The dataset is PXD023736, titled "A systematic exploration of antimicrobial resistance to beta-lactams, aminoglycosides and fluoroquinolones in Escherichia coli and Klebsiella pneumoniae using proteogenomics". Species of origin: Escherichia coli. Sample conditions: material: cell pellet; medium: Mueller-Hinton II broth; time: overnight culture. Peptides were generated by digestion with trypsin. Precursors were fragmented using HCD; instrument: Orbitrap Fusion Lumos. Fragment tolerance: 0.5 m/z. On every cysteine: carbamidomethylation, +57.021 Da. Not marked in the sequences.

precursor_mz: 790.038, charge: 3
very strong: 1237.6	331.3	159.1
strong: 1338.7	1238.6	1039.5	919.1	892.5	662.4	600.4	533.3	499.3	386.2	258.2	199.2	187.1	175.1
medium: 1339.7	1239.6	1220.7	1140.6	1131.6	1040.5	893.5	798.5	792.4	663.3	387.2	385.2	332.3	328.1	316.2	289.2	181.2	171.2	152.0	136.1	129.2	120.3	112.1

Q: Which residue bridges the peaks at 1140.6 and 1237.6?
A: The spacing comes out at 97.0. That corresponds to proline (P), residue mass 97.1.

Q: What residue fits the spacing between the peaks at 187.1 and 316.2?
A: Spacing 129.1 -> glutamate (E), residue mass 129.0.

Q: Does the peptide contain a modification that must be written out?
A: No, none to report.

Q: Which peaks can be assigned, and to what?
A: y1 (175.1); y3 (331.3); y5 (533.3); y6 (662.4); y8 (892.5); y9 (1039.5); y10 (1140.6); y11 (1237.6); y12 (1338.7); y16^2 (919.1); b2 (187.1); b3 (316.2); b10 (1131.6); b4-H2O (385.2); a2 (159.1); Imm-F (120.3); y6 13C (663.3); y8 13C (893.5); y9 13C (1040.5); y11 13C (1238.6); y12 13C (1339.7)

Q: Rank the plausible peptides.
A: SVESEPCKITPTFTEESDGVR [confident, 99%]

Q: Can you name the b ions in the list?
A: b2, b3 and b10.

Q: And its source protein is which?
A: UPF0381 protein YfcZ (yfcZ, P0AD33), residues 53 to 73.

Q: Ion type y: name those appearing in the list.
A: y1, y3, y5, y6, y8, y9, y10, y11, y12 and y16.

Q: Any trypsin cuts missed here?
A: Yes, 1: after K8.